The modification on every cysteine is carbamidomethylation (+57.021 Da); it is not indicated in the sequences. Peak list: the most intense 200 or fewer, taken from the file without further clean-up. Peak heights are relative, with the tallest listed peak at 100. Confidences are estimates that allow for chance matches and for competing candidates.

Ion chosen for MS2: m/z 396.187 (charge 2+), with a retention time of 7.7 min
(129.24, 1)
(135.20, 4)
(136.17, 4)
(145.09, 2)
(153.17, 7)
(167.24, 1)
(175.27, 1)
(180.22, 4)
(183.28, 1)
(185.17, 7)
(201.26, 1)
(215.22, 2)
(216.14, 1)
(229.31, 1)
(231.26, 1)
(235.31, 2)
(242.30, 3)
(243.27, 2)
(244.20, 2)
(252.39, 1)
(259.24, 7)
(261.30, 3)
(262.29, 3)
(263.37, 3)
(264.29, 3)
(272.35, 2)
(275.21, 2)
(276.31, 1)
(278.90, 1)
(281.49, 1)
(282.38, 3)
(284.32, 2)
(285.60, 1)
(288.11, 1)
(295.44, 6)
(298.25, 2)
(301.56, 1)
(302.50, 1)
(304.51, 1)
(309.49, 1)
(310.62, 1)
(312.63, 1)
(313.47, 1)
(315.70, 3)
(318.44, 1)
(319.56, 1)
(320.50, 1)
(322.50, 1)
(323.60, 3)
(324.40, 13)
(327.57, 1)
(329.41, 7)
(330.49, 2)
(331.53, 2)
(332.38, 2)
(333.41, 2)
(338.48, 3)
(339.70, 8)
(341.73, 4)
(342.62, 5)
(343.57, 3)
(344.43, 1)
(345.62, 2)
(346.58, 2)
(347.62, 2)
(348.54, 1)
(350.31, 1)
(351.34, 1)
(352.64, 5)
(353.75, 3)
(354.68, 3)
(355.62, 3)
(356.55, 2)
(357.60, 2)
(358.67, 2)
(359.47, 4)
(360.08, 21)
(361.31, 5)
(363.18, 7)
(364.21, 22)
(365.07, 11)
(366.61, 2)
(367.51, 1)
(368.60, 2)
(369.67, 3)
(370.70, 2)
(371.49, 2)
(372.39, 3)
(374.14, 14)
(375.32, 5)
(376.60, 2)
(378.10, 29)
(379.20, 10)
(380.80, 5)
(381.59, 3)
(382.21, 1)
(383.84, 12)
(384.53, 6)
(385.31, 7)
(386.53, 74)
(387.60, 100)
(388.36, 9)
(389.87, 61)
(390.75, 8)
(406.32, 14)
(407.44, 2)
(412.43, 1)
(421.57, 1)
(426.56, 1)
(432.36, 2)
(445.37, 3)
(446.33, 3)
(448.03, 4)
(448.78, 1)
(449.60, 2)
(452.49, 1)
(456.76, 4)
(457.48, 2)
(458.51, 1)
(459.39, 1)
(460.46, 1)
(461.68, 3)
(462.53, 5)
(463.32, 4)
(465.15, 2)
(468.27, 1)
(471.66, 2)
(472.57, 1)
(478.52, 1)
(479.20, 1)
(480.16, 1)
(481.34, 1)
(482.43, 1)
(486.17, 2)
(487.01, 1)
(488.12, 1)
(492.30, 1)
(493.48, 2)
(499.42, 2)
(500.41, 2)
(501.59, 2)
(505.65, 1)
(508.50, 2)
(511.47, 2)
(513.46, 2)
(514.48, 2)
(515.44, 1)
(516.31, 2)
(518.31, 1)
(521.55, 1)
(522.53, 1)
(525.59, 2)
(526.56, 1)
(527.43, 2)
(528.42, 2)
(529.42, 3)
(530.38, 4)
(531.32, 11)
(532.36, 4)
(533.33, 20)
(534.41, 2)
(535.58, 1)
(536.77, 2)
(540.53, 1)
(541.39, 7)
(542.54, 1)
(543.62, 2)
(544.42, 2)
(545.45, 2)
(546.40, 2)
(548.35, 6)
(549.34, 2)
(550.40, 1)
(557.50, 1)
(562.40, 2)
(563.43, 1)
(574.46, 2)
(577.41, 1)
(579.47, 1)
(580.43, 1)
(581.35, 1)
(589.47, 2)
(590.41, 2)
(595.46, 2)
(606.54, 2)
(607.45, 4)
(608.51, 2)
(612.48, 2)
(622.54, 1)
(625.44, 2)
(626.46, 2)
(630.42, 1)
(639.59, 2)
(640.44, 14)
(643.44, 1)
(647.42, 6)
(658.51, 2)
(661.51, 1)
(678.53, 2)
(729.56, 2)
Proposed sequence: SGNFGGSR(+10) (0.99)
Explained intensity: 29%
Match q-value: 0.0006
Source protein: Heterogeneous nuclear ribonucleoproteins A2/B1 (HNRNPA2B1, P22626)
Organism: Homo sapiens
Interpreted peaks: 145.09 -> b2+; 259.24 -> b3+; 324.40 -> y6++; 329.41 -> y3+; 386.53 -> y4+; 387.60 -> parent-H2O++; 406.32 -> b4+; 407.44 -> b4+ 13C; 533.33 -> y5+; 534.41 -> y5+ 13C; 607.45 -> b7+; 608.51 -> b7+ 13C; 647.42 -> y6+

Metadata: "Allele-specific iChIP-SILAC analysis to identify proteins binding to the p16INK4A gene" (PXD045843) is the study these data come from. The origin of the sample is Homo sapiens. The sample: strain: HCT116; material: cells; treatment: anti-FLAG immunoprecipitation (iChIP of p16INK4A locus). The enzyme used for digestion was trypsin. Instrument: LTQ Orbitrap Velos, CID. Expect fragment mass errors of up to 0.5 m/z.